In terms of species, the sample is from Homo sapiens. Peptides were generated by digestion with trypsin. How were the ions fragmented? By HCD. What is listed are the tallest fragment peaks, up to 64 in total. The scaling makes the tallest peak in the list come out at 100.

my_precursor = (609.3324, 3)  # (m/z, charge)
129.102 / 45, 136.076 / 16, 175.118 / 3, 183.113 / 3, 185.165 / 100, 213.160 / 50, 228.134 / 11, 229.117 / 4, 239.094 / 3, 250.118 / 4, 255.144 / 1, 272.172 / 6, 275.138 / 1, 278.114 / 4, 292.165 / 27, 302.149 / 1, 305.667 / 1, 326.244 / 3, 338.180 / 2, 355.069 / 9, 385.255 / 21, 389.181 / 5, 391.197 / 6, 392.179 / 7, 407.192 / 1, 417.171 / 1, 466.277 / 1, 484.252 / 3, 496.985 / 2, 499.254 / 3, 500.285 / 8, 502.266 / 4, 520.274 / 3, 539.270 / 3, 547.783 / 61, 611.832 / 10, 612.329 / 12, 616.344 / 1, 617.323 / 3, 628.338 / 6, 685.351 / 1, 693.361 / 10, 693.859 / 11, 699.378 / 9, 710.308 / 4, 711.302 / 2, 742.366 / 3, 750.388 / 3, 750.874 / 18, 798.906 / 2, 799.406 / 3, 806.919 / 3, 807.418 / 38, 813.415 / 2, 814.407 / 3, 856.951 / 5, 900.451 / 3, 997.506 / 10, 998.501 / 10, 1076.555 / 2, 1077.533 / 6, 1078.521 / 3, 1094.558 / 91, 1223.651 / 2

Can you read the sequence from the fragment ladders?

The precursor m/z of 609.3324 at charge 3+ translates to a neutral mass of 1824.975 Da.

y series, read from the C-terminus, starting from water plus a proton (19.018):
y1 175.118: +156.100 = R
y2 272.172: +97.054 = P
y3 385.255: +113.083 = L/I
y4 500.285: +115.030 = D
y5 628.338: +128.053 = Q
y6 699.378: +71.040 = A
y7 813.415: +114.037 = N
y8 900.451: +87.036 = S
y9 997.506: +97.055 = P
y10 1094.558: +97.052 = P
Subtracting the last y ion from MH+: 731.42 = a gap of unknown composition

b series (read from the N-terminus; start 1.007, a proton):
b2 213.160: +212.153 = a gap that could be L/I + V
b3 326.244: +113.084 = L/I

Across the two ladders, b 326.244 to the complement of y 1094.558: 406.19 = a gap of unknown composition

From these steps alone: <212.153>L<406.19>PPSNAQDLPR. Leu and Ile weigh the same, so both are written L.

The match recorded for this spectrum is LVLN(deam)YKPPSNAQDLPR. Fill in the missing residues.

212.153 = LV (calculated 212.152)
406.19 = N(deam)YK (calculated 406.185)
Its calculated mass is 1824.973 Da, and the precursor gives 1824.975.

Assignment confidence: near certain
Interpreted peaks: 136.08 imm(Y), 175.12 y1, 185.17 a2, 213.16 b2, 229.12 int LN(deam), 255.14 y2-NH3, 272.17 y2, 292.17 int YK, 305.67 y5-H2O(2+), 326.24 b3, 385.26 y3, 392.18 int LN(deam)Y, 407.19 int N(deam)YK, 499.25 y9(2+), 500.29 y4, 520.27 int LN(deam)YK, 539.27 y10-NH3(2+), 547.78 y10(2+), 611.83 y11(2+), 612.33 y11(2+) isotope, 628.34 y5, 693.36 y12(2+), 693.86 y12(2+) isotope, 699.38 y6, 742.37 y13-NH3(2+), 750.87 y13(2+), 798.91 y14-NH3(2+), 799.41 y14-NH3(2+) isotope, 807.42 y14(2+), 813.42 y7, 856.95 y15(2+), 900.45 y8, 997.51 y9, 998.50 y9 isotope, 1076.56 y10-H2O, 1077.53 y10-NH3, 1094.56 y10